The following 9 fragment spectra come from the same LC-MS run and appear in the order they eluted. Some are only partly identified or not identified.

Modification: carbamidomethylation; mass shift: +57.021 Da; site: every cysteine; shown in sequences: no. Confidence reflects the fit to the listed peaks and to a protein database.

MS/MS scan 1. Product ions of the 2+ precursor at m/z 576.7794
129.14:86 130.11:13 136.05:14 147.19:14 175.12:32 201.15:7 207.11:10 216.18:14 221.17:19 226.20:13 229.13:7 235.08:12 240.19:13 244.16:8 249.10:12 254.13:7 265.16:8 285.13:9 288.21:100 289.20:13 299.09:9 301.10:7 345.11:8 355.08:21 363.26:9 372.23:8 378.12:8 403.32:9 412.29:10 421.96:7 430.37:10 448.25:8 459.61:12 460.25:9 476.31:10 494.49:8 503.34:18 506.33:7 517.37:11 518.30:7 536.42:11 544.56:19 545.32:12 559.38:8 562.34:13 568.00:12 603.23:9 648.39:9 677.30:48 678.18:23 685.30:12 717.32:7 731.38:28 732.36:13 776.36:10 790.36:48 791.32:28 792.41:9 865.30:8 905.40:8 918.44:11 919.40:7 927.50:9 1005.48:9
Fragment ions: 175.12 y1; 288.21 y2; 403.32 y3; 517.37 y4; 677.30 y5; 790.36 y6; 918.44 y7; 1005.48 y8; 503.34 y8²⁺; 235.08 b2; 363.26 b3; 476.31 b4; 865.30 b7; 345.11 b3-H2O; 207.11 a2; 448.25 a4; 568.00 precursor-H2O²⁺; 678.18 y5 M+1; 791.32 y6 M+1; 919.40 y7 M+1
First choice: M(ox)SKICNDLR
Reliability: 99%
Other possibilities: none found
Precursor mass error: +1.3 ppm | Source protein: Aspartate ammonia-lyase (aspA, Q8XDS0) | Taxon: Escherichia coli | Measured neutral mass: 1151.544 Da

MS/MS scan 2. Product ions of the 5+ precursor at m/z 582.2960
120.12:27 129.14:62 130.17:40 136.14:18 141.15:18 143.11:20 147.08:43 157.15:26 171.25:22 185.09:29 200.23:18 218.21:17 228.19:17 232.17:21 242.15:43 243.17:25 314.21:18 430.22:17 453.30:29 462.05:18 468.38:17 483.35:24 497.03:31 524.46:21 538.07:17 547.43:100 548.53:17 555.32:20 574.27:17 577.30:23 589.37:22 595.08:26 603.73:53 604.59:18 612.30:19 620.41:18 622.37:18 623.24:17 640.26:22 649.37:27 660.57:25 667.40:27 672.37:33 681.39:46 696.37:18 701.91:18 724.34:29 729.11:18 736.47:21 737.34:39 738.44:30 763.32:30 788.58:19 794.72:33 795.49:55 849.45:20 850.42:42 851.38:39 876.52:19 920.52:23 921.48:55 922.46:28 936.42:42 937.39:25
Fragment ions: 147.08 y1; 218.21 y2; 612.30 y6; 497.03 y9²⁺; 547.43 y10²⁺; 660.57 y12²⁺; 538.07 b5; 681.39 b13²⁺; 794.72 b15²⁺; 921.48 b26³⁺; 129.14 y1-H2O; 200.23 y2-H2O; 314.21 y3-NH3; 672.37 b13-H2O²⁺; 453.30 y8²⁺ or a4; 120.12 immonium F
First choice: ADM(ox)FGDRVDHGGSINILTSHRPSPLAK
Reliability: 90%
Other possibilities: none found
Precursor mass error: -0.7 ppm | Source protein: Probable dimethyl sulfoxide reductase chain YnfF (ynfF, P77783) | Taxon: Escherichia coli | Measured neutral mass: 2906.444 Da

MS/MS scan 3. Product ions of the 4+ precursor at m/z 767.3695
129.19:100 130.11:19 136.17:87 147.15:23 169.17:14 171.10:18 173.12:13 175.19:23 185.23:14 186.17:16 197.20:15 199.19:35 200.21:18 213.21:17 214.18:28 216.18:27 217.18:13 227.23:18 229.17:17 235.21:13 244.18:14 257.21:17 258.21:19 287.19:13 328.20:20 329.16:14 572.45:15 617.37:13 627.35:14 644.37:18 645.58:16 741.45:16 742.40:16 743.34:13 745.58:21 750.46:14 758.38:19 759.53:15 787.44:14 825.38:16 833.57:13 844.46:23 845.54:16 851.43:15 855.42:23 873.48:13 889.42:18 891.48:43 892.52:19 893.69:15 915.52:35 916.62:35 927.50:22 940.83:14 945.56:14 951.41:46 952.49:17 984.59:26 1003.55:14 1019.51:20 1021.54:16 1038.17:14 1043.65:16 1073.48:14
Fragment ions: 147.15 y1; 627.35 y5; 889.42 y7; 1073.48 y9; 214.18 b2; 328.20 b3; 129.19 y1-H2O; 257.21 y2-H2O; 258.21 y2-NH3; 197.20 b2-NH3; 186.17 a2; 136.17 immonium Y
First choice: VNNLSEQYKEM(ox)KEELAAALM(ox)DSHQQK
Reliability: 90%
Other possibilities: none found
Precursor mass error: +1.8 ppm | Source protein: Probable protease SohB (sohB, P0AG14) | Taxon: Escherichia coli | Measured neutral mass: 3065.449 Da

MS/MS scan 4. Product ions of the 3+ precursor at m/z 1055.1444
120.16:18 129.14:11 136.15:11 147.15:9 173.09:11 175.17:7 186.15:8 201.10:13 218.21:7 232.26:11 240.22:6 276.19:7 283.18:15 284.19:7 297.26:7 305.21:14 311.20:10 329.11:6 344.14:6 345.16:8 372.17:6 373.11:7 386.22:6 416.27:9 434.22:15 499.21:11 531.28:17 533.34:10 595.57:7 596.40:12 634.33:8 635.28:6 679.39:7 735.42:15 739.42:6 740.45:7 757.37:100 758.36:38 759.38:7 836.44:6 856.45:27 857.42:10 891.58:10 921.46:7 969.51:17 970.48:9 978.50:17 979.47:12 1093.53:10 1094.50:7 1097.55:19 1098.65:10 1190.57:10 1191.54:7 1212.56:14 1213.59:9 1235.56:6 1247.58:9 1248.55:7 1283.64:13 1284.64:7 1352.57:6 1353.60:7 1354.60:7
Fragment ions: 175.17 y1; 232.26 y2; 283.18 y5²⁺; 1190.57 y23²⁺; 345.16 b3; 173.09 b3²⁺; 757.37 b15²⁺; 856.45 b17²⁺; 120.16 immonium F
First choice: WTGNDIPDFGNAAPGTPTGPFIM(ox)QPEGM(ox)GR
Reliability: 35%
Other possibilities: W(ox)TGNDIPDFGNAAPGTPTGPFIM(ox)QPEGMGR (prob. 10%); something else (prob. 55%)
Measured neutral mass: 3162.411 Da

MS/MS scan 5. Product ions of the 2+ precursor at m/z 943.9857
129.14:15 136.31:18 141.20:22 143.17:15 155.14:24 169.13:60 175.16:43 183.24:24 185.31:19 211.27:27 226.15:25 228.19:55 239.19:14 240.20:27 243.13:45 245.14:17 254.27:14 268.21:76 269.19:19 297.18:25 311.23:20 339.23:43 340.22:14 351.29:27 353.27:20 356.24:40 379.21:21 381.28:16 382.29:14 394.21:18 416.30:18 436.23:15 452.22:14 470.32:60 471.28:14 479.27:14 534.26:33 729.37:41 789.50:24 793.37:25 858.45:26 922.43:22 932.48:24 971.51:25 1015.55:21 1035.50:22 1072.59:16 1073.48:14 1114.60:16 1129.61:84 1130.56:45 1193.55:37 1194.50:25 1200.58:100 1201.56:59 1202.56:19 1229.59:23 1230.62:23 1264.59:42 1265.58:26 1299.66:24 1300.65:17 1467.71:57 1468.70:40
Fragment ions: 175.16 y1; 534.26 y4; 793.37 y7; 922.43 y8; 1035.50 y9; 1193.55 y11; 1264.59 y12; 228.19 b2; 356.24 b3; 339.23 b3-NH3; 436.23 b4-NH3; 1194.50 y11 M+1; 1265.58 y12 M+1
First choice: INQPAVAGTLESGDVM(ox)IR
Reliability: 99%
Other possibilities: none found
Precursor mass error: +0.0 ppm | Source protein: Citrate lyase acyl carrier protein (citD, P69331) | Taxon: Escherichia coli | Measured neutral mass: 1885.957 Da

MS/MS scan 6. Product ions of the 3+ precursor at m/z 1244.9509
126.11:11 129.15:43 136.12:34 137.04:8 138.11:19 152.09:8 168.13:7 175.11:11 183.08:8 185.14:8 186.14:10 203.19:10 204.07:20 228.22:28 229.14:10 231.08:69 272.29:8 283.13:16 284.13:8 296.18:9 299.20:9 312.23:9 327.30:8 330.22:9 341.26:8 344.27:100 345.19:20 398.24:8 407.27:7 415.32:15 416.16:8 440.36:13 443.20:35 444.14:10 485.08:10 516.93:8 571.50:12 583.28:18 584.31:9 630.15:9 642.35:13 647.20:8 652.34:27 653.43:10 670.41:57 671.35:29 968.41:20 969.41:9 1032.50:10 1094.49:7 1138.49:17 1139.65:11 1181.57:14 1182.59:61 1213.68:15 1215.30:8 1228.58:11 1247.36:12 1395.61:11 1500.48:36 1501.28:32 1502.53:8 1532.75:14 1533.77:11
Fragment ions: 175.11 y1; 272.29 y2; 647.20 y6; 1032.50 y9; 516.93 y9²⁺; 231.08 b2; 344.27 b3; 443.20 b4; 571.50 b5; 670.41 b6; 652.34 b6-H2O; 203.19 a2; 415.32 a4; 642.35 a6; 444.14 b4 M+1; 653.43 b6-H2O M+1; 671.35 b6 M+1
First choice: TELVKVPLPVVAQTAPEQQEENNADNRDNGGM(ox)PR
Reliability: 90%
Other possibilities: none found
Precursor mass error: +3.6 ppm | Source protein: Ribonuclease E (rne, P21513) | Taxon: Escherichia coli | Measured neutral mass: 3731.831 Da

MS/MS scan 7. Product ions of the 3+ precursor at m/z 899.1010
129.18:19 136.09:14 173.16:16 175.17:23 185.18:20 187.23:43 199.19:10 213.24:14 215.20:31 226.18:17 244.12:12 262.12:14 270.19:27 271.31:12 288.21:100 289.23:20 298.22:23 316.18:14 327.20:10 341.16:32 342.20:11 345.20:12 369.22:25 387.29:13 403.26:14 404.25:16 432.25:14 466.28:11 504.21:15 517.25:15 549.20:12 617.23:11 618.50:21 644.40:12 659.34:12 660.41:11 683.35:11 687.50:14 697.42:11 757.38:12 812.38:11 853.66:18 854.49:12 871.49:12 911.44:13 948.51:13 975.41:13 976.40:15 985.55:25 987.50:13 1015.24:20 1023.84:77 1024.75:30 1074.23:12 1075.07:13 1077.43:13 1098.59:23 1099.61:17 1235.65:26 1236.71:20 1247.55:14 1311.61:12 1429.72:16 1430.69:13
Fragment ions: 175.17 y1; 288.21 y2; 403.26 y3; 644.40 y5; 757.38 y6; 871.49 y7; 985.55 y8; 1098.59 y9; 1235.65 y10; 618.50 y10²⁺; 1429.72 y12; 853.66 y14²⁺; 911.44 y15²⁺; 1023.84 y17²⁺; 1074.23 y18²⁺; 549.20 b5; 270.19 y2-H2O or b3-H2O; 136.09 immonium Y; 1099.61 y9 M+1; 1236.71 y10 M+1; 1430.69 y12 M+1
First choice: ASENM(ox)TPQDYIGHHLNNLQLDLR
Reliability: 99%
Other possibilities: none found
Precursor mass error: -0.3 ppm | Source protein: ATP synthase subunit a (atpB, P0AB99) | Taxon: Escherichia coli | Measured neutral mass: 2694.281 Da

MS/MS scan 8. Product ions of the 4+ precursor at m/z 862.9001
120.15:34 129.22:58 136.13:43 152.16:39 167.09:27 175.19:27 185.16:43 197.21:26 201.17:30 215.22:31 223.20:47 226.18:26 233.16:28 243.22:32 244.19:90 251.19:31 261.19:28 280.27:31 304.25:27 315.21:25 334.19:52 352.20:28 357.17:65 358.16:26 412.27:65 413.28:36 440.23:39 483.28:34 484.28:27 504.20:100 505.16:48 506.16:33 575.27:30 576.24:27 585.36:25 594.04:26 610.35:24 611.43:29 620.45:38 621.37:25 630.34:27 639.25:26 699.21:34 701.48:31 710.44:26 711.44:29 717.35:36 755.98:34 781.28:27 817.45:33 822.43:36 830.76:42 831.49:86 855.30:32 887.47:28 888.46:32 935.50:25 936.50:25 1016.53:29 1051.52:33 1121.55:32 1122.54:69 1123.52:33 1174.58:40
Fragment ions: 175.19 y1; 304.25 y2; 412.27 y7²⁺; 610.35 y11²⁺; 781.28 b13²⁺; 575.27 y5-H2O; 935.50 y18-H2O²⁺; 639.25 a5 or y12²⁺; 936.50 y8 or b16-H2O²⁺; 120.15 immonium F; 136.13 immonium Y
First choice: (ac)-M(ox)TDNFYAPPHSIEAEQAVIGGLLLDDDSSER
Reliability: 90%
Other possibilities: none found
Precursor mass error: -1.8 ppm | Source protein: DNA 5'-3' helicase (ECs_1190, A0A0H3JHB9) | Taxon: Escherichia coli | Measured neutral mass: 3447.571 Da

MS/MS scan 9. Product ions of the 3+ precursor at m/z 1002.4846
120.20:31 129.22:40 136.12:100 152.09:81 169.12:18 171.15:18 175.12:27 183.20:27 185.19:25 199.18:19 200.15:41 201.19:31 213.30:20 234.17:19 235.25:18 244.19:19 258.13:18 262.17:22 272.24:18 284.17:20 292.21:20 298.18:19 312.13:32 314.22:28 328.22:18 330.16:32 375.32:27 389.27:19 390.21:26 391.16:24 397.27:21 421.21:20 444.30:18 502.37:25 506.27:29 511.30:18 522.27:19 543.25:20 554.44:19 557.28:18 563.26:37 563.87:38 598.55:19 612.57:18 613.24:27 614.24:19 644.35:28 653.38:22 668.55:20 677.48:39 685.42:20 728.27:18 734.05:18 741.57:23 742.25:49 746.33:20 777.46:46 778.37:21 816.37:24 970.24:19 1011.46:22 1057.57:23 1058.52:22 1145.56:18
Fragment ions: 397.27 y3; 199.18 y3²⁺; 511.30 y4; 653.38 y6; 816.37 y7; 522.27 b4; 375.32 b6²⁺; 1011.46 b8; 506.27 b8²⁺; 563.26 b9²⁺; 677.48 b11²⁺; 742.25 b12²⁺; 777.46 b13²⁺; 129.22 y1-H2O; 389.27 b3-H2O; 390.21 b3-NH3; 120.20 immonium F; 136.12 immonium Y
First choice: HRLDVQFDNVEEAIAM(ox)SAM(ox)YAANHLK
Reliability: 90%
Other possibilities: none found
Precursor mass error: +4.9 ppm | Source protein: Pyruvate kinase II (pykA, P21599) | Taxon: Escherichia coli | Measured neutral mass: 3004.432 Da

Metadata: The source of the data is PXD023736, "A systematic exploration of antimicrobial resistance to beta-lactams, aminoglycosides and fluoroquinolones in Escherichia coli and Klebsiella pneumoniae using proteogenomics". The sample was prepared from Escherichia coli. Clinical Escherichia coli and Klebsiella pneumoniae isolates were profiled by whole genome sequencing, broth microdilution susceptibility testing and shotgun proteomics to see which antimicrobial resistance proteins can be detected by LC-MS/MS and explain resistance to beta-lactams, aminoglycosides and fluoroquinolones. Protein abundances, including porins, were compared between resistant and susceptible isolates. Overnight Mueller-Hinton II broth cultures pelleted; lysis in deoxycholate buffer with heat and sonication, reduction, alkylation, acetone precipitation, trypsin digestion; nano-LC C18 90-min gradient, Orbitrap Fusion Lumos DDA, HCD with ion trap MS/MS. Proteolysis was carried out with trypsin. How were the spectra acquired? On Orbitrap Fusion Lumos, using HCD. Low-resolution MS/MS; allow 0.5 m/z on fragment masses.